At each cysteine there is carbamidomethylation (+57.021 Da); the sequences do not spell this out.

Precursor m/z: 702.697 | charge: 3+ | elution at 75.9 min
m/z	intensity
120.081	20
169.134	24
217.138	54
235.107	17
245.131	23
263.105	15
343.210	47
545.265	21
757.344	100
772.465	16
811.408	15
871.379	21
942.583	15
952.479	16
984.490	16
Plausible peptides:
1. IMFITGFAAVALNPDSDAPR, 90%
Mods: none; Elemental formula: C95H148N24O28S; Matched intensity: 76%; Backbone bonds with an ion: 7 of 19; Protein: Response regulator receiver protein CpdR (cpdR, Q2YIF7); Species: Brucella abortus; Neutral mass: 2105.069 Da; Residues the ladder does not order: I1-M2, F3-A9, V10-A11, P14-D15, S16-D17, A18-R20
Peaks accounted for:
757.344 → y7
217.138 → a2
343.210 → y3
245.131 → b2
871.379 → y8
545.265 → y5
120.081 → Imm-F
984.490 → y9
952.479 → b9

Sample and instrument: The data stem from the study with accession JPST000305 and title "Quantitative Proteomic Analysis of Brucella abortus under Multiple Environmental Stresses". The origin of the sample is Brucella abortus. Sample conditions: strain: 104-M; material: cells. The protease used was trypsin. Acquired on Q Exactive.